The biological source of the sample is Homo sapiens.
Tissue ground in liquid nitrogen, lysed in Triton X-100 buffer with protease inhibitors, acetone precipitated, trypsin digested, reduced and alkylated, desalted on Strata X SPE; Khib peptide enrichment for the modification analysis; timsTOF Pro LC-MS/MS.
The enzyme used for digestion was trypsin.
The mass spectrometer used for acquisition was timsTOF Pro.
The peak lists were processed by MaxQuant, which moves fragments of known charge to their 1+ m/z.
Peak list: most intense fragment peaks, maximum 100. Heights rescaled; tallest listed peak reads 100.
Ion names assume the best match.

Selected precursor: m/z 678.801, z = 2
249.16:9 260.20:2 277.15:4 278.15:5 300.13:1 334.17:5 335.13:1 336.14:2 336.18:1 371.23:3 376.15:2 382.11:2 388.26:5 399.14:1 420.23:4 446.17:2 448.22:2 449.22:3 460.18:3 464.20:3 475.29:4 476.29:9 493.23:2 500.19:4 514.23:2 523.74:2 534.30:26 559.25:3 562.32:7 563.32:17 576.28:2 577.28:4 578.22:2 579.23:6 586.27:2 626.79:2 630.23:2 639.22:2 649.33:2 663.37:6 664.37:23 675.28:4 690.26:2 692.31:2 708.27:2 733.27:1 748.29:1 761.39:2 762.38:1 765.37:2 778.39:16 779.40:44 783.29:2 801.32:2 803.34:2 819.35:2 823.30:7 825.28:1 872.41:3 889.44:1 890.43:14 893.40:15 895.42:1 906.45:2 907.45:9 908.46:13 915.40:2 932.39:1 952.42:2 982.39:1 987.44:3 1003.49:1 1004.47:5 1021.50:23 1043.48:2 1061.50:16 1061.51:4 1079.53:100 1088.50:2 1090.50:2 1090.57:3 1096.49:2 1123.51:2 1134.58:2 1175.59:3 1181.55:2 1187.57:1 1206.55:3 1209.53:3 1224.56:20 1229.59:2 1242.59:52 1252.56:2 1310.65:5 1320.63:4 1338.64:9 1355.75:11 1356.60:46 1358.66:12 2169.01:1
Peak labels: y4 534.30 | y5 +D 649.33 | y7 +DE 893.40 | y8 +K 1021.50 | y9 +L 1134.58 | b3 +C[Cysteinyl]LK 464.20 | b4 +D 579.23 | b5 +E 708.27 | b6 +D 823.30 | y3-NH3 420.23 | y8-H2O 1003.49 | y8-NH3 1004.47 | b5-H2O 690.26 | prec 1356.60
Rank 1: C[Cysteinyl]LKDEDPYVR
P(correct): 90%
Modifications: cysteinylation on C1
Molecular formula: C56H89N15O20S2
Calculated monoisotopic mass: 1355.5850 Da
Cleavages seen: 6 of 9
Observed mass: 1355.587 Da